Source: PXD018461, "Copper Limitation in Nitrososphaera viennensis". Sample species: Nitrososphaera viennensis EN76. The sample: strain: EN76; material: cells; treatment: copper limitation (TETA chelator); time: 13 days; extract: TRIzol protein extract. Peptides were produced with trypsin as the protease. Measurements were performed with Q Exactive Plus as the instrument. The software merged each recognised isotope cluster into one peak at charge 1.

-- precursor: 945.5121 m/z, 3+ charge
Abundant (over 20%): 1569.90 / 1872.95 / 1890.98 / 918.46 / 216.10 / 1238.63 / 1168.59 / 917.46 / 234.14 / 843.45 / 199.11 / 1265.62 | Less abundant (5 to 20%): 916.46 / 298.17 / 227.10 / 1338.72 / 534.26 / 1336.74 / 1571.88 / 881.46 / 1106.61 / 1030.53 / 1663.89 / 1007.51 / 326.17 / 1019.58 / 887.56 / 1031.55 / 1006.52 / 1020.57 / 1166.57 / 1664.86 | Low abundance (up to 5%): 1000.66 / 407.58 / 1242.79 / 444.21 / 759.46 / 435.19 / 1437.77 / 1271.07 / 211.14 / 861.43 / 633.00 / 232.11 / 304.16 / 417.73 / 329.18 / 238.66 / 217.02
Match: SQLDKGTLYC(cam)VPTELEIKLAELVSK
Reliability: 99%
Mods: carbamidomethylation on C10
Elemental formula: C126H212N30O41S
Bonds covered: 12 of 24
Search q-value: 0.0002
From protein: Glutamate-1-semialdehyde 2,1-aminomutase (hemL2, A0A060HNL0)
Taxon: Nitrososphaera viennensis
Assignments:
| m/z | ion |
|---|---|
| 216.10 | b2 |
| 234.14 | y2 |
| 298.17 | internal VPT |
| 329.18 | b3 |
| 444.21 | b4 |
| 759.46 | y7 |
| 843.45 | b8 |
| 887.56 | y8 |
| 1000.66 | y9 |
| 1006.52 | b9 |
| 1166.57 | b10 |
| 1242.79 | y11 |
| 1265.62 | b11 |
| 1569.90 | y14 |